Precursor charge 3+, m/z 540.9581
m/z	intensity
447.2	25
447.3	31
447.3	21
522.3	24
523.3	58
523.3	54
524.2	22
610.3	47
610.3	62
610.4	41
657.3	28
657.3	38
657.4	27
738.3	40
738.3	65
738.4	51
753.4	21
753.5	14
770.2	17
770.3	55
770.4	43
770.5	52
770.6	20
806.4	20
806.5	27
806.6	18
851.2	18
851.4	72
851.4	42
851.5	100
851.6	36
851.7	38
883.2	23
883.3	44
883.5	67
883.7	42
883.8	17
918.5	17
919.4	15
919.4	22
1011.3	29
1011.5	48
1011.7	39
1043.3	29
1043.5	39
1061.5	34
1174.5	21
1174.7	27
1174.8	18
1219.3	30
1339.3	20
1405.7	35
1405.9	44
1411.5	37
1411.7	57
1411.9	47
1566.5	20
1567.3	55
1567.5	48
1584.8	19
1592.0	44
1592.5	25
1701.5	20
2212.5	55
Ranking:
1. NTAEQIIIQYGGSVK	0.99
PTMs: none | Monoisotopic mass: 1619.8519 Da | Precursor mass error: +0.4 ppm | Share of listed intensity explained: 24% | Backbone bonds with an ion: 6 of 14 | Neutral mass: 1619.852 Da
Peak assignments:
447.2	25	?
447.3	31	y5
447.3	21	?
522.3	24	?
523.3	58	?
523.3	54	?
524.2	22	?
610.3	47	?
610.3	62	y6
610.4	41	?
657.3	28	?
657.3	38	b6
657.4	27	?
738.3	40	?
738.3	65	y7
738.4	51	?
753.4	21	b7-NH3 or y14++
753.5	14	?
770.2	17	?
770.3	55	b7
770.4	43	?
770.5	52	?
770.6	20	?
806.4	20	?
806.5	27	?
806.6	18	?
851.2	18	?
851.4	72	?
851.4	42	?
851.5	100	y8
851.6	36	?
851.7	38	?
883.2	23	?
883.3	44	?
883.5	67	b8
883.7	42	?
883.8	17	?
918.5	17	?
919.4	15	?
919.4	22	?
1011.3	29	?
1011.5	48	b9
1011.7	39	?
1043.3	29	?
1043.5	39	?
1061.5	34	?
1174.5	21	?
1174.7	27	b10
1174.8	18	?
1219.3	30	?
1339.3	20	?
1405.7	35	?
1405.9	44	y13
1411.5	37	?
1411.7	57	?
1411.9	47	?
1566.5	20	?
1567.3	55	?
1567.5	48	?
1584.8	19	?
1592.0	44	?
1592.5	25	?
1701.5	20	?
2212.5	55	?

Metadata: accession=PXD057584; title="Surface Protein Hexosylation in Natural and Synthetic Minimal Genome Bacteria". The study covers Mycoplasmoides genitalium G37 and Mycoplasma mycoides subsp. capri str. GM12. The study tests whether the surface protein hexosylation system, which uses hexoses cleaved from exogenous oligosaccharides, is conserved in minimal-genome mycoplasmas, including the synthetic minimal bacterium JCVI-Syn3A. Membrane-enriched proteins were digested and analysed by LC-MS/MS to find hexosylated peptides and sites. Experimental condition: strain: JCVI-Syn3A; material: membrane-enriched cell fraction; genotype: synthetic minimal genome; medium: SP4 medium with 3 mg/mL maltose; time: stationary phase; extract: trypsin/Lys-C digest, C18 cleanup. Digested with trypsin. Instrument used: LTQ Orbitrap Velos Pro. The fragment scans are low resolution (about ±0.5 m/z).